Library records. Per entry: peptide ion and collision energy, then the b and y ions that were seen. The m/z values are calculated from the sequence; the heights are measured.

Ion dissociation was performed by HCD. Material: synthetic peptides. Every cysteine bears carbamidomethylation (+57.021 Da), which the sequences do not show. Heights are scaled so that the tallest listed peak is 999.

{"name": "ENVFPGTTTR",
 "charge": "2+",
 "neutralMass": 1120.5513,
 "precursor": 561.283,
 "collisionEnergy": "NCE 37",
 "peaks": {"175.119": [70, "y1"], "244.093": [519, "b2"], "276.167": [20, "y2"], "316.672": [120, "y6²⁺"], "343.161": [130, "b3"], "377.214": [20, "y3"], "390.206": [10, "y7²⁺"], "478.262": [20, "y4"], "535.283": [120, "y5"], "632.336": [999, "y6"], "779.405": [250, "y7"], "878.473": [70, "y8"]}}

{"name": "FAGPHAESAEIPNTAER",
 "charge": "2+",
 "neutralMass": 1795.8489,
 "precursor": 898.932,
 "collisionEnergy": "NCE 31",
 "peaks": {"175.119": [240, "y1"], "219.113": [40, "b2"], "276.134": [80, "b3"], "304.162": [40, "y2"], "373.187": [20, "b4"], "375.199": [60, "y3"], "476.246": [40, "y4"], "510.246": [280, "b5"], "581.283": [320, "b6"], "590.289": [40, "y5"], "687.342": [999, "y6"], "710.326": [220, "b7"], "712.842": [240, "y13²⁺"], "761.368": [200, "y14²⁺"], "789.879": [380, "y15²⁺"], "797.358": [80, "b8"], "800.426": [360, "y7"], "825.398": [180, "y16²⁺"], "868.395": [80, "b9"], "929.469": [240, "y8"], "997.437": [300, "b10"], "1000.506": [300, "y9"], "1087.538": [659, "y10"], "1110.521": [320, "b11"], "1216.580": [699, "y11"], "1287.618": [799, "y12"], "1424.676": [180, "y13"], "1578.751": [40, "y15"]}}

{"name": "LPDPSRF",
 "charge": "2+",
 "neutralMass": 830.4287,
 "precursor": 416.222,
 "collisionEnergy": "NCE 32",
 "peaks": {"211.144": [20, "b2"], "253.640": [50, "y4²⁺"], "326.171": [10, "b3"], "359.680": [150, "y6²⁺"], "409.219": [30, "y3"], "506.272": [999, "y4"], "621.299": [210, "y5"], "718.352": [110, "y6"]}}